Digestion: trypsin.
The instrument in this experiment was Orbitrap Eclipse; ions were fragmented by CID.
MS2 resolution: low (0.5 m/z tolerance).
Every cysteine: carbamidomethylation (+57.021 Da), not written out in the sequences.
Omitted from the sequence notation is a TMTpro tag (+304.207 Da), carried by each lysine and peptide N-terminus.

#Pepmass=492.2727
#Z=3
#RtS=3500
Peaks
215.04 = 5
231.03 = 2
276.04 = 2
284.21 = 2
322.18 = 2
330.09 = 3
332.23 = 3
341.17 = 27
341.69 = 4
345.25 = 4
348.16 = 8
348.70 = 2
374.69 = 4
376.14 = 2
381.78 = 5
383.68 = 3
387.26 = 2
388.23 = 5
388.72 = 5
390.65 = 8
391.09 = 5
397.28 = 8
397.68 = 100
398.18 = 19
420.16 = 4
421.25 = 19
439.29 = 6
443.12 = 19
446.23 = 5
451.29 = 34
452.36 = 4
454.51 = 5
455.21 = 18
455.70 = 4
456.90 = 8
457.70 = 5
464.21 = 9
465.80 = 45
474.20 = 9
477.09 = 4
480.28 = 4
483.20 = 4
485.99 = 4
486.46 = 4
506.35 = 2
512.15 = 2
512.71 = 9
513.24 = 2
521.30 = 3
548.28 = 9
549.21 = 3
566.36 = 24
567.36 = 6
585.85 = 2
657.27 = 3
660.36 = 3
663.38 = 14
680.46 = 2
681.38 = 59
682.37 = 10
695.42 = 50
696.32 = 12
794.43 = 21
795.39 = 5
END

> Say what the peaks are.
- 451.29: y1
- 566.36: y2
- 681.38: y3
- 341.17: y3++
- 464.21: y5++
- 548.28: b3
- 695.42: b4
- 794.43: b5
- 397.68: b5++
- 512.71: b7++
- 663.38: y3-H2O
- 455.21: b6++ or y5-H2O++
- 452.36: y1 isotope
- 549.21: b3 isotope
- 567.36: y2 isotope
- 682.37: y3 isotope
- 696.32: b4 isotope
- 795.39: b5 isotope

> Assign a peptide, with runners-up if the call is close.
AGDFVDDK
Certainty: near certain, 99%

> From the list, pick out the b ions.
b3, b4, b5 and b7.

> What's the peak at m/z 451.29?
The signal at m/z 451.29 is annotated y1: the last residue (K), charge 1+.

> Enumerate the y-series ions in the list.
y1, y2, y3 and y5.

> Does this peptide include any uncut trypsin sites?
None were missed.